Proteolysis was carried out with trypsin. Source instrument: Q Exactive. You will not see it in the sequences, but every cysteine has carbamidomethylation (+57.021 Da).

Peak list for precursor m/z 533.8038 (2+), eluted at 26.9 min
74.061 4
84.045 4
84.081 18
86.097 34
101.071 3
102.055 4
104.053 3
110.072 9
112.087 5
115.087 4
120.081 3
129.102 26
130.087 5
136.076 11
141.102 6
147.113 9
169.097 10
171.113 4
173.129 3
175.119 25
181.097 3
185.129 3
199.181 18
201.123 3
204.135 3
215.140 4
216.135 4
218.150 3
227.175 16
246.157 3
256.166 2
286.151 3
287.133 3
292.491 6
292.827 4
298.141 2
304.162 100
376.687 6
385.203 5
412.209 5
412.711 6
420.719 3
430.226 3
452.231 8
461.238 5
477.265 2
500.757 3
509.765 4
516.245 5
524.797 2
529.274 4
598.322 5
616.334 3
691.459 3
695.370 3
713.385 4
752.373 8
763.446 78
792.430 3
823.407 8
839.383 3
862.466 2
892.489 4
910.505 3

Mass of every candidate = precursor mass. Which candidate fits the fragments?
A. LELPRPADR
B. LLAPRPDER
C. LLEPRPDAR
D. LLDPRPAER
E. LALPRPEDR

Choice B (LLAPRPDER). Number of matched b and y ions: 3 for A, 9 for B, 6 for C, 7 for D and 6 for E.

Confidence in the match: 99%
Matched peaks:
immonium E-H2O: 84.05
immonium L/I: 86.10
immonium E: 102.06
immonium R-NH3: 112.09
internal AP-CO: 141.10
internal AP: 169.10
y1: 175.12
internal LA: 185.13
a2: 199.18
b2: 227.18
y2-H2O: 286.15
y2-NH3: 287.13
y2: 304.16
y6-NH3++: 376.69
y6++: 385.20
y7-NH3++: 412.21
y7++: 420.72
y8++: 477.27
y4: 516.25
precursor-H2O++: 524.80
y6-NH3: 752.37
b7: 763.45
y7-NH3: 823.41
b8: 892.49